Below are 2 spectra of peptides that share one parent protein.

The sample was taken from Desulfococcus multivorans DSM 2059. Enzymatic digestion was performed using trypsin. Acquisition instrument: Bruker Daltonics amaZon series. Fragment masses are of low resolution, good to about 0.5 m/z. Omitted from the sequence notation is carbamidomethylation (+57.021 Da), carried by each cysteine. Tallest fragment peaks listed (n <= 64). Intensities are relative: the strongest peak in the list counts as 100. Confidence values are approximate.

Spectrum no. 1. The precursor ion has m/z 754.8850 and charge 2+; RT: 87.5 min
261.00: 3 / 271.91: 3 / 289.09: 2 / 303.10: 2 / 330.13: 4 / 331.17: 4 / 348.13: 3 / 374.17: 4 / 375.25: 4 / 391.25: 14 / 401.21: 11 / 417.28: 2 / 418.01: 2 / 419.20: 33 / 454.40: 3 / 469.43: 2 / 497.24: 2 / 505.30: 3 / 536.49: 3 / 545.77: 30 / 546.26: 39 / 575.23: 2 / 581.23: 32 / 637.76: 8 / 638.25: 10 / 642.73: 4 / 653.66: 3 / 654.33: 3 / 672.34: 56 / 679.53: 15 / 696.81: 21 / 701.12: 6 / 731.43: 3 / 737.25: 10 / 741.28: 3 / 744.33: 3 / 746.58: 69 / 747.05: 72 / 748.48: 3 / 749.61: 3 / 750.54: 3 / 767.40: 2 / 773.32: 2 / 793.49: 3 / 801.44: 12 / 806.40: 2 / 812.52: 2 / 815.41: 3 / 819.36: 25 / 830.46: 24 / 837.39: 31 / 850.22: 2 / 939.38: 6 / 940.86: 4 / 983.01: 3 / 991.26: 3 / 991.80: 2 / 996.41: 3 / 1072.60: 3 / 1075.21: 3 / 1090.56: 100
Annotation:
* 289.09 = y2
* 417.28 = y3
* 575.23 = y5
* 672.34 = y6
* 773.32 = y7
* 830.46 = y8
* 497.24 = y9 2+
* 1090.56 = y10
* 546.26 = y10 2+
* 581.23 = y11 2+
* 638.25 = y12 2+
* 348.13 = b3
* 419.20 = b4
* 679.53 = b6
* 837.39 = b8
* 654.33 = y6-H2O
* 1072.60 = y10-H2O
* 330.13 = b3-H2O
* 401.21 = b4-H2O
* 819.36 = b8-H2O
* 391.25 = a4
First choice: FSLAPYGTPGTQNR
Match probability: 99%
Runners-up: none

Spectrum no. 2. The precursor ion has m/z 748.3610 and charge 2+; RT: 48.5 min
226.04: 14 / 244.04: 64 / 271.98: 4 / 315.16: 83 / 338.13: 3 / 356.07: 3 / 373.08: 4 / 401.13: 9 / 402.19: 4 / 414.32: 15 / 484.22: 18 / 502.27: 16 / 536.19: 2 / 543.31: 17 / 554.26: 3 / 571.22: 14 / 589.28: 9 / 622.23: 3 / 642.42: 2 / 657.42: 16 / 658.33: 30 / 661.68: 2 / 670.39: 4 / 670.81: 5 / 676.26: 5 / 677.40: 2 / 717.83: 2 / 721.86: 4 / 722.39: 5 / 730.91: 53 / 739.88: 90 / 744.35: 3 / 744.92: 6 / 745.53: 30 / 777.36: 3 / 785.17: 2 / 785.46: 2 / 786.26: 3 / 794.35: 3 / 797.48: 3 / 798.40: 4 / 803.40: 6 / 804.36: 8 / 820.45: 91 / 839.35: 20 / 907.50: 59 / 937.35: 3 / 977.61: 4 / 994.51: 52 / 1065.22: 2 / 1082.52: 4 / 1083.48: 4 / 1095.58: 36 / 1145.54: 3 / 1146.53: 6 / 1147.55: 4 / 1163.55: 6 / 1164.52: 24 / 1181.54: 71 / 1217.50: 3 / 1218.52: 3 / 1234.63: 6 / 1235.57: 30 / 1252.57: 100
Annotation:
* 315.16 = y3
* 414.32 = y4
* 543.31 = y5
* 657.42 = y6
* 820.45 = y7
* 907.50 = y8
* 994.51 = y9
* 1095.58 = y10
* 670.39 = y12 2+
* 401.13 = b4
* 502.27 = b5
* 589.28 = b6
* 676.26 = b7
* 839.35 = b8
* 1082.52 = b10
* 1181.54 = b11
* 1252.57 = b12
* 226.04 = y2-H2O
* 803.40 = y7-NH3
* 484.22 = b5-H2O
* 571.22 = b6-H2O
* 658.33 = b7-H2O
* 1163.55 = b11-H2O
* 1164.52 = b11-NH3
* 1234.63 = b12-H2O
* 1235.57 = b12-NH3
* 244.04 = a3 or y2
* 677.40 = b7 M+1
First choice: VGDETSSYNEVAPK
Match probability: 99%
Runners-up: none

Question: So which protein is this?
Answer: Polysaccharide lyase (dsmv_0716, S7TGT4).

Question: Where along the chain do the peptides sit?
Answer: FSLAPYGTPGTQNR (66-79), VGDETSSYNEVAPK (253-266).

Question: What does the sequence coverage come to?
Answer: 28 of 290 residues, which is 10%.